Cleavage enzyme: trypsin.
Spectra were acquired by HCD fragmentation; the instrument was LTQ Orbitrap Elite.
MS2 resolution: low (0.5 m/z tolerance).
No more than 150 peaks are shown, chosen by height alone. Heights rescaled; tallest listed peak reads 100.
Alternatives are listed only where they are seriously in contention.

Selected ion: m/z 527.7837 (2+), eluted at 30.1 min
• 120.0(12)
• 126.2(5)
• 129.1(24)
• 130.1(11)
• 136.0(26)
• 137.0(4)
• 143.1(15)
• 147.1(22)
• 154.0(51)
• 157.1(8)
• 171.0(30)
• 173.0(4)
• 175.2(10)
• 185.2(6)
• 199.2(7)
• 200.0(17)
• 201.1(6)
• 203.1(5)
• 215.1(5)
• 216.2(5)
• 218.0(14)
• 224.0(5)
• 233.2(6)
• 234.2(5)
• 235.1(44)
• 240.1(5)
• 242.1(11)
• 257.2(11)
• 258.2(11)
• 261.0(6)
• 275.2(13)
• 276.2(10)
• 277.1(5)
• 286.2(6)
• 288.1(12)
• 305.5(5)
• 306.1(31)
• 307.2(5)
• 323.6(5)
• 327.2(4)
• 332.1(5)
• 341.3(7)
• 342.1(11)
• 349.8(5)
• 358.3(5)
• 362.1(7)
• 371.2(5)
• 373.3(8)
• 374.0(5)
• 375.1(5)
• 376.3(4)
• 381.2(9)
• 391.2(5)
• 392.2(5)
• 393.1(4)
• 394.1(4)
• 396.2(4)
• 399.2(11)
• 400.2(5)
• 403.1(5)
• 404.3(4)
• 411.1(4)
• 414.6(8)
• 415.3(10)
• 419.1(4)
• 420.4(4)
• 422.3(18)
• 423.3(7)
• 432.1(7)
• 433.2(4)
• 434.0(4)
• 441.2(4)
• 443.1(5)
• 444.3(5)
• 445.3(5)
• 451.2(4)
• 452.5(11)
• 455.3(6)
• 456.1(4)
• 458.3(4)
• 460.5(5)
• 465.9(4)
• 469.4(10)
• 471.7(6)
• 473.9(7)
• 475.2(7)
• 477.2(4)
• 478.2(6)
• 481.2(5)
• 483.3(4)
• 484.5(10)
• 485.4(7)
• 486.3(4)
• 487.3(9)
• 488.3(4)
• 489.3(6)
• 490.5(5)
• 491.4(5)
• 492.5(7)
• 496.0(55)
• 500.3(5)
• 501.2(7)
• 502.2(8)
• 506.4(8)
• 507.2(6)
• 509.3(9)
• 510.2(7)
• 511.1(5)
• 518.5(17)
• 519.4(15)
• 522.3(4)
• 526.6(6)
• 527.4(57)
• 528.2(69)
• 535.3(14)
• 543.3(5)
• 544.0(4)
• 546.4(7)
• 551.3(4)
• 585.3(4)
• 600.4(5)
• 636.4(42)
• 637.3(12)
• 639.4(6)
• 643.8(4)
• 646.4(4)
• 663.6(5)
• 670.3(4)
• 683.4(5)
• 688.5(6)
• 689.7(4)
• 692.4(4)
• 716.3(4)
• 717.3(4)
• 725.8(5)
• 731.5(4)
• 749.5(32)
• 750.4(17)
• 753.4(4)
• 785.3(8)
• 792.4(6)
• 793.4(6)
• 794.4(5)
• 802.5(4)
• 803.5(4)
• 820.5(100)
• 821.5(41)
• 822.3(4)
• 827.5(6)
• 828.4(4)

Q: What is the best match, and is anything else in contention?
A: SM(+15.99)ALTLFQK (0.99)

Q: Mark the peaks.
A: y1 +K (147.1), y2 +Q (275.2), y3 +F (422.3), y4 +L (535.3), y5 +T (636.4), y6 +L (749.5), y7 +A (820.5), y8^2 +M(+15.99) (484.5), b2 +SM(+15.99) (235.1), b3 +A (306.1), y1-18 (129.1), y2-18 (257.2), y6-18 (731.5), y7-18 (802.5), b3-18 (288.1), b5-18 (502.2), imm F (120.0), y3+i (423.3), y5+i (637.3), y6+i (750.4), y7+i (821.5)